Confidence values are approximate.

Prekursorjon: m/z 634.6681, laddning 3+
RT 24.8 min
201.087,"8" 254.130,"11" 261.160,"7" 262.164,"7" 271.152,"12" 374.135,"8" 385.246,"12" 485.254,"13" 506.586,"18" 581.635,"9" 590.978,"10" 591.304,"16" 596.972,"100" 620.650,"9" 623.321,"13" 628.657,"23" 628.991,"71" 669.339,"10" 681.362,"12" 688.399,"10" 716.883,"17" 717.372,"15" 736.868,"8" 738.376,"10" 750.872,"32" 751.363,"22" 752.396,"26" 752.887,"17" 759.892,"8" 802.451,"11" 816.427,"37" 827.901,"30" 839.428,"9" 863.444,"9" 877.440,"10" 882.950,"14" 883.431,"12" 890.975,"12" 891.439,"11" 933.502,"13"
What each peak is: 385.25 [y(4)], 802.45 [y(7) +NFR], 933.50 [y(8) +M], 716.88 [y(14)²⁺], 752.40 [y(15)²⁺ +A], 816.43 [y(16)²⁺ +Q], 271.15 [b(2) +NR], 669.34 [b(7)], 485.25 [b(10)²⁺ +GSR], 254.13 [b(2)-NH3], 750.87 [b(14)-NH3²⁺], 827.90 [b(16)-NH3²⁺], 877.44 [b(17)-NH3²⁺], 628.66 [p-H2O³⁺], 628.99 [p-NH3³⁺]
Likeliest peptide: NRQAGAAGSRMNFRPGVL, probable
Mods: none | Molecular formula: C79H132N30O23S | Error: +1.2 ppm | Cleavages seen: 7 of 17 | Neutral mass: 1900.982 Da | Stretches of unproven order: N1-R2, G5-A7, G8-R10, N12-R14, P15-L18

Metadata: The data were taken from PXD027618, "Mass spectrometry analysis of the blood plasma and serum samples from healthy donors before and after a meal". The specimen is from Homo sapiens. No enzymatic digestion preceded the measurement of these peptides. Recorded on Q Exactive HF.